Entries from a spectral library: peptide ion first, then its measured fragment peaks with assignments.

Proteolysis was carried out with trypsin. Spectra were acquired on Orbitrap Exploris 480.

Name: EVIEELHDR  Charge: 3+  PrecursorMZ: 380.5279
146.081, 999
780.366, 357 = y6-H2O
798.374, 293 = y6
320.207, 289
427.205, 217 = y3
183.113, 201
526.243, 198
540.288, 195 = y4
669.331, 194 = y5
110.071, 165 = H immonium
206.102, 131
175.119, 115 = y1
589.330, 110
651.322, 96 = y5-H2O
215.139, 85
676.376, 84
251.151, 84
120.065, 80
999.562, 77
201.123, 72 = a2
1072.616, 69
143.118, 66
223.155, 58
434.251, 55
290.146, 52 = y2
243.134, 51
547.333, 51
740.376, 48
911.456, 48 = y7
875.435, 35
362.217, 35
117.091, 34
263.626, 32
462.247, 31
188.092, 31
611.334, 30
129.102, 27
259.094, 24
120.081, 23
231.098, 22
Confidence in the match: very strong

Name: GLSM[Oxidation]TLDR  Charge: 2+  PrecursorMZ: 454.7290
906.515, 999
110.071, 849
674.347, 835 = y6-CH4SO
129.102, 757
143.118, 624 = a2
770.345, 585
475.238, 555
738.345, 485 = y6
504.278, 453 = y4
175.119, 436 = y1
623.278, 365
889.481, 342
306.145, 309
474.235, 307
120.081, 253
451.230, 212
619.323, 210
656.337, 201
720.336, 197 = y6-H2O
171.113, 196 = b2
630.273, 195
147.113, 186
729.406, 168
257.141, 167
130.086, 146
285.135, 118
587.316, 115 = y5-CH4SO
136.076, 113
403.230, 111 = y3
651.313, 110 = y5
795.388, 95
501.234, 94
647.323, 92
311.146, 86
1091.542, 85
169.097, 84
793.405, 82
682.303, 82
772.466, 79
534.341, 75
Confidence in the match: very strong